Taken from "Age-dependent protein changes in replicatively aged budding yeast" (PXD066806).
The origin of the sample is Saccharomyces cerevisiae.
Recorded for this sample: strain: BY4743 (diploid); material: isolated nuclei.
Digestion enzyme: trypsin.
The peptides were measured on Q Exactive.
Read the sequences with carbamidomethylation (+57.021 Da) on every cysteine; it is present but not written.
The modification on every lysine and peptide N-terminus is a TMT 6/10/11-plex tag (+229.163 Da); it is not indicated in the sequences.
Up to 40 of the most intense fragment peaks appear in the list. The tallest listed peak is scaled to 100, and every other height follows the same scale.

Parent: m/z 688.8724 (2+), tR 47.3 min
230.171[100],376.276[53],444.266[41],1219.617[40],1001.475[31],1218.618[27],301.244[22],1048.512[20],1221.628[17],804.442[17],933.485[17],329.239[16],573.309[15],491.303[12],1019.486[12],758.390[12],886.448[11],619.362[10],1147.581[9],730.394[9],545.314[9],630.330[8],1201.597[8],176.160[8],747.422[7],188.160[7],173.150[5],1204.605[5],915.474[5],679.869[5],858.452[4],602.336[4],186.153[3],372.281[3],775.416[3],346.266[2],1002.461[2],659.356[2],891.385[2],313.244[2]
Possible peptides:
1. VDEGGAQDK, 0.99
Modifications: only the fixed ones
Error: -3.4 ppm
Intensity explained: 73%
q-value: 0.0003
Order taken from the database: G5-A6
Peaks accounted for:
  230.171 intact tag
  376.276 y1
  444.266 b2
  1001.475 b8
  301.244 a1
  1048.512 y8
  804.442 y6
  933.485 y7
  329.239 b1
  573.309 b3
  491.303 y2
  758.390 b6
  886.448 b7
  619.362 y3
  730.394 y5-NH3
  545.314 a3
  630.330 b4
  747.422 y5
  915.474 y7-H2O
  679.869 precursor-H2O++
  858.452 a7
  602.336 y3-NH3